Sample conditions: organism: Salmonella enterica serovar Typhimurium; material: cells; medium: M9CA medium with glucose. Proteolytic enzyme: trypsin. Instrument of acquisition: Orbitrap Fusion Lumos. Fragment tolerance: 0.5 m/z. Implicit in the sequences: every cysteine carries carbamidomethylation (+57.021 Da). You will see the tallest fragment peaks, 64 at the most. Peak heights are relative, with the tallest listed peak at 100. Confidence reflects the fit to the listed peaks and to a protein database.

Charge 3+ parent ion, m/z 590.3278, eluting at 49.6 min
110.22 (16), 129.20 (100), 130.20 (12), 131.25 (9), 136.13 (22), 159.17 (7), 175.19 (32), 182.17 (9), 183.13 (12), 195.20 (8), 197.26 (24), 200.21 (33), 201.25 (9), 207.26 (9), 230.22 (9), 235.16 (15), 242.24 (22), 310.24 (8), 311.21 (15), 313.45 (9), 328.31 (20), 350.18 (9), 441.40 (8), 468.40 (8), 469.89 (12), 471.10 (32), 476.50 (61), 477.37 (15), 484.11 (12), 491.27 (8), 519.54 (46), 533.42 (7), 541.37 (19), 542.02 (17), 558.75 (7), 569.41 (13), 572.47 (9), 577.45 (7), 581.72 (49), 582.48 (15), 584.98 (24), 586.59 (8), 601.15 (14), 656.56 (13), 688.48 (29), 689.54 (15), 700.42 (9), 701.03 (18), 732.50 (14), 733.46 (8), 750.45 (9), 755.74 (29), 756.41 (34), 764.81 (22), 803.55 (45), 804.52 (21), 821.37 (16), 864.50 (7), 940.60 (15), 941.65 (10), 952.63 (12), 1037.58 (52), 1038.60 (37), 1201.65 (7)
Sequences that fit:
* KIQAQYPHDVITTVR (secure)
Modified residues: none
Elemental formula: C79H129N23O23
Mass error: -0.9 ppm
Share of listed intensity explained: 50%
Measured neutral mass: 1767.962 Da
Residues the ladder does not order: V10-I11, T12-V14
What each peak is: y_4 (476.50), y_9 (1037.58), y_9^2+ (519.54), y_7 (803.55), y_9 isotope (1038.60), y_8^2+ (471.10), y_1 (175.19), y_6 (688.48), Y immonium (136.13), b_2 (242.24), y_13^2+ (764.81), y_7 isotope (804.52), b_9^2+ or a_5 (541.37), H immonium (110.22), y_14^2+ (821.37), y_6 isotope (689.54), y_8 (940.60), y_4 isotope (477.37), y_10^2+ (601.15), b_6 (732.50), b_5 (569.41), b_8^2+ (484.11), y_8 isotope (941.65), y_12^2+ (700.42), b_4 (441.40), b_6 isotope (733.46)